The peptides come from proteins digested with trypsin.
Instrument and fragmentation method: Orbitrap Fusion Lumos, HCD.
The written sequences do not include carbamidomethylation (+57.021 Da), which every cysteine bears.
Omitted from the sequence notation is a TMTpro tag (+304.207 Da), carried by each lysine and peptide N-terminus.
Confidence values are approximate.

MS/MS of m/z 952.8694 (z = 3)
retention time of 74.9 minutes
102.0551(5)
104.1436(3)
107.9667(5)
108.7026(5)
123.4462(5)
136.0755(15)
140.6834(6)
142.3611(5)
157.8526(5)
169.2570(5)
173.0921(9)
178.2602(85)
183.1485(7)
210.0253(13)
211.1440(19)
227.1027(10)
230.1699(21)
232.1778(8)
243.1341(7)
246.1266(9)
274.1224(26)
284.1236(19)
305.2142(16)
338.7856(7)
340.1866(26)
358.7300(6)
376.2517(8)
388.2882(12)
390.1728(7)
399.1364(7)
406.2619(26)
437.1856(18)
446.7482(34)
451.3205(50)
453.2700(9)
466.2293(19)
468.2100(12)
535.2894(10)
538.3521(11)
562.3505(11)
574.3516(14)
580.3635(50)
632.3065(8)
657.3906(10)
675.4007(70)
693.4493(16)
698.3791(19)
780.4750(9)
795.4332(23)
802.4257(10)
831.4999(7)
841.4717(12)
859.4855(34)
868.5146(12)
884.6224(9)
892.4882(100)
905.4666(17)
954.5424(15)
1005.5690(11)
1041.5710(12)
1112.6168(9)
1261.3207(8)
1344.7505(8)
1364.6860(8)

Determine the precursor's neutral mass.
Taking the proton mass 1.00728 off the m/z and then multiplying by 3 gives 2855.586 Da.

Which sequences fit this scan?
TPATPSPEGVTAVPLEIPPCSK
Conf.: 90%

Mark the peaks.
451.3205 (y1), 538.3521 (y2), 698.3791 (y3), 795.4332 (y4), 892.4882 (y5), 446.7482 (y5²⁺), 1005.5690 (y6), 1344.7505 (y9), 406.2619 (b1), 574.3516 (b3), 675.4007 (b4), 859.4855 (b6), 657.3906 (b4-H2O), 841.4717 (b6-H2O), 284.1236 (int. PEG), 340.1866 (int. PLE), 453.2700 (int. PLEI), 468.2100 (int. PSPEG), 102.0551 (immonium E), 305.2142 (cleaved tag)